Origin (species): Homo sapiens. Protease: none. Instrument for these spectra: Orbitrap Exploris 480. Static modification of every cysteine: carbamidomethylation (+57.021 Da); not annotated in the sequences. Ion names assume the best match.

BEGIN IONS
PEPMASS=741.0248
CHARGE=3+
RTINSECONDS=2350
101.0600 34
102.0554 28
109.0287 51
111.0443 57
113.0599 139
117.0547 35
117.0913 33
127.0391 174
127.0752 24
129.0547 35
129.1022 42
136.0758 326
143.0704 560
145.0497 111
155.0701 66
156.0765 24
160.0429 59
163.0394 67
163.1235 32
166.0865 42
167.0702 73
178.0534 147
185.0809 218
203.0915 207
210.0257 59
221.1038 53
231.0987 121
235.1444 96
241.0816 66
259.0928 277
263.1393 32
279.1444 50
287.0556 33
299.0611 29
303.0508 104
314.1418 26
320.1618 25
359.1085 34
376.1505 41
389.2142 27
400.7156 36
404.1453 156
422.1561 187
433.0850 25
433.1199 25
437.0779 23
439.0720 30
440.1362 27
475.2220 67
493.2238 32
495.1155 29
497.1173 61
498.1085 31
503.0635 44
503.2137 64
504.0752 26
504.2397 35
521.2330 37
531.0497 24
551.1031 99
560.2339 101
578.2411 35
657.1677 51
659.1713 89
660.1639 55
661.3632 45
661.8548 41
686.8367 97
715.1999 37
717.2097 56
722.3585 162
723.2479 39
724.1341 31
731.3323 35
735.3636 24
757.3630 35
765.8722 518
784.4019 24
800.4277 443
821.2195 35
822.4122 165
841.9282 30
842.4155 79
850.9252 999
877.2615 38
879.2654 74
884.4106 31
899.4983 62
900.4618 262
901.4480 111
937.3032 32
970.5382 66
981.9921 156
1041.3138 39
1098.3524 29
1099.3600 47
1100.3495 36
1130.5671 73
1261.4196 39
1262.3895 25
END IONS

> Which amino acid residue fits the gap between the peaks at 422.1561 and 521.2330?
With a residue mass of 99.0684, valine (V) matches the gap of 99.0769.

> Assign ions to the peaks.
389.21 = y3; 504.24 = y4; 800.43 = y7; 400.72 = y7^2; 899.50 = y8; 970.54 = y9; 1130.57 = y10; 686.84 = y12^2; 722.36 = y13^2; 765.87 = y14^2; 822.41 = y15^2; 850.93 = y16^2; 900.46 = y17^2; 981.99 = y18^2; 259.09 = b2; 422.16 = b3; 521.23 = b4; 578.24 = b5; 757.36 = y14-NH3^2; 841.93 = y16-H2O^2; 842.42 = y16-NH3^2; 241.08 = b2-H2O; 404.15 = b3-H2O; 503.21 = b4-H2O; 560.23 = b5-H2O; 102.06 = a1; 231.10 = a2; 235.14 = internal-YV-CO; 263.14 = internal-YV; 320.16 = internal-YVG; 136.08 = immonium Y

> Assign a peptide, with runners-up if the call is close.
#1 EEYVGLSANQCAVPAKDRVD (0.99)

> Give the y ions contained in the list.
y3, y4, y7, y8, y9, y10, y12, y13, y14, y15, y16, y17 and y18.